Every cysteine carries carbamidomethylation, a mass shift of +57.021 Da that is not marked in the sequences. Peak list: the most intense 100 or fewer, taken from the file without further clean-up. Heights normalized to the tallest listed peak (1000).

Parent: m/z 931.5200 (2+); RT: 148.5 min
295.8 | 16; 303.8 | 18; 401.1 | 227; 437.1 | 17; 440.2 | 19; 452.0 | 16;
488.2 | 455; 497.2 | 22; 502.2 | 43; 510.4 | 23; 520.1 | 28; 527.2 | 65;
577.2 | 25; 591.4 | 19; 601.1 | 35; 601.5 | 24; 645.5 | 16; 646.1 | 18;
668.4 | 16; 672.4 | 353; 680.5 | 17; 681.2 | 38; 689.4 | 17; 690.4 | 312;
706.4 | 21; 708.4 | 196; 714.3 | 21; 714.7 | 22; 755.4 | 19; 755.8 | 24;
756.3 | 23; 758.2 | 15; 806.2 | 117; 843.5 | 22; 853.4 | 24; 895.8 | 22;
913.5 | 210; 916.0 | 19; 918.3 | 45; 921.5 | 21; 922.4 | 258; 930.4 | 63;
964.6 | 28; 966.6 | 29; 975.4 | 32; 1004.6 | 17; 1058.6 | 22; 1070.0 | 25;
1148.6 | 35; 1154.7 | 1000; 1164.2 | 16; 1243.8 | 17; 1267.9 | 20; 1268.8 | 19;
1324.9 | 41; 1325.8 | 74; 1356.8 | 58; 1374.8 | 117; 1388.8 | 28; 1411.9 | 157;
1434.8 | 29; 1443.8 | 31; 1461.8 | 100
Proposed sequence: YSTVSGIPITELISPER [firm, 99%]
Mods: none
Calculated mass: 1860.9833 Da
Matched intensity: 68%
Bond coverage: 10 of 16
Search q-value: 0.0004
Source protein: Malate dehydrogenase (mdh, S7TQA2)
Organism: Desulfococcus multivorans
Explained peaks: 401.1 y3; 488.2 y4; 510.4 a5; 520.1 b5-H2O; 577.2 b6-H2O; 601.5 y5; 690.4 b7-H2O; 706.4 y13²⁺; 708.4 b7; 714.7 y6; 806.2 y15²⁺; 843.5 y7; 922.4 p-H2O²⁺; 1148.6 b11; 1154.7 y10; 1267.9 y11; 1268.8 y11 isotope; 1324.9 y12; 1356.8 b13-H2O; 1374.8 b13; 1411.9 y13; 1443.8 b14-H2O; 1461.8 b14

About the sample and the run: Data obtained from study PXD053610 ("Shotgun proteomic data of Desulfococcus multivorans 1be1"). The sample was obtained from Desulfococcus multivorans DSM 2059. Recorded for this sample: strain: 1be1 (DSM 2059); material: cells; extract: whole-cell lysate, tryptic digest (soluble proteins, shotgun). Protease for the digest: trypsin. Instrument = Bruker Daltonics amaZon series. Fragment tolerance: 0.5 m/z.